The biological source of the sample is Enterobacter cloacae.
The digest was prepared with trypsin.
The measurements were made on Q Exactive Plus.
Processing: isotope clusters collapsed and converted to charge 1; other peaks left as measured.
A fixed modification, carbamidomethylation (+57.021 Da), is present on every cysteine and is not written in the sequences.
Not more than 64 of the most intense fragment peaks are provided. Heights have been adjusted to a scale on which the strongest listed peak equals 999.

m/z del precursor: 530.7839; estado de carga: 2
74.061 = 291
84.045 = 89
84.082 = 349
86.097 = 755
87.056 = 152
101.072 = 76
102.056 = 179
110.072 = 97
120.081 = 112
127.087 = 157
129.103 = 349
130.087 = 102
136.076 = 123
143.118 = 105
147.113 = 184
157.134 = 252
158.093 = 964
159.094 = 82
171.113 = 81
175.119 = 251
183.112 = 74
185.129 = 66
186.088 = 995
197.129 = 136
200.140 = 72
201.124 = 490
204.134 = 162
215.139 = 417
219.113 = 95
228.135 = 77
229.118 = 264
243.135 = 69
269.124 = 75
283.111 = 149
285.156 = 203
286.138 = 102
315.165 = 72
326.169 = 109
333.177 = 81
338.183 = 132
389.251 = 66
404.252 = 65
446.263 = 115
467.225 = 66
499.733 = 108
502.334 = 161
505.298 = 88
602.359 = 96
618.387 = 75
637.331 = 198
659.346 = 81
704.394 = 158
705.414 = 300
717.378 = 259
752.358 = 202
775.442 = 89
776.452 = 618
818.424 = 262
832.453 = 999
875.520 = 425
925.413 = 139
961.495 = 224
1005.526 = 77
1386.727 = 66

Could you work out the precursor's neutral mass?
Taking the proton mass 1.00728 off the m/z and then multiplying by 2 gives 1059.553 Da.

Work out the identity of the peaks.
74.061 (immonium T), 84.045 (immonium E-H2O), 86.097 (immonium L/I), 102.056 (immonium E), 158.093 (y1-NH3), 159.094 (y1-NH3 M+1), 175.119 (y1), 201.124 (a2), 229.118 (b2), 286.138 (b3), 389.251 (y3), 502.334 (y4), 704.394 (y6), 832.453 (y8), 961.495 (y9)

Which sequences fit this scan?
* VEGASDITLR 99%